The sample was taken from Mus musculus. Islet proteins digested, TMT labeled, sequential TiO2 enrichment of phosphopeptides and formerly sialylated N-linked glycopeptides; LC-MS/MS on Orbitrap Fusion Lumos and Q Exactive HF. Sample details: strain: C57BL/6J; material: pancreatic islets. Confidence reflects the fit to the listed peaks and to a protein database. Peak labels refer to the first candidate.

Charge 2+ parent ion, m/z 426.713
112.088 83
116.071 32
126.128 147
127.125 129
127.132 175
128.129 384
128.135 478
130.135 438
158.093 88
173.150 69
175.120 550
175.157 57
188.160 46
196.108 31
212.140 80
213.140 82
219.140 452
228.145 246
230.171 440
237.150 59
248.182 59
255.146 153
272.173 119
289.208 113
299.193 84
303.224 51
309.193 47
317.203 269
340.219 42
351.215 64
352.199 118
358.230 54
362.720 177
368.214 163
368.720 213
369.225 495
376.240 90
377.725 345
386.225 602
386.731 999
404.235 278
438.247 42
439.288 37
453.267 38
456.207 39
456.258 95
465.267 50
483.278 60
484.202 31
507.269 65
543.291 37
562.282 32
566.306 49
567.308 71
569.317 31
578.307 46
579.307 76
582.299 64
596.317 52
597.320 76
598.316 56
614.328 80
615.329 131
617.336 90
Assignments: y1 (175.12); y2 (272.17); y3 (369.23); b4 (484.20); y1-NH3 (158.09); y2-NH3 (255.15); y3-H2O (351.22); y3-NH3 (352.20); a4 (456.21); immonium R-NH3 (112.09)
Proposed peptides: {"Q[Deamidated]Q[Deamidated]QPPPR": "about even", "Q[Deamidated]QQ[Deamidated]PPPR": "less likely", "QQ[Deamidated]Q[Deamidated]PPPR": "less likely"}
Neutral mass: 851.411 Da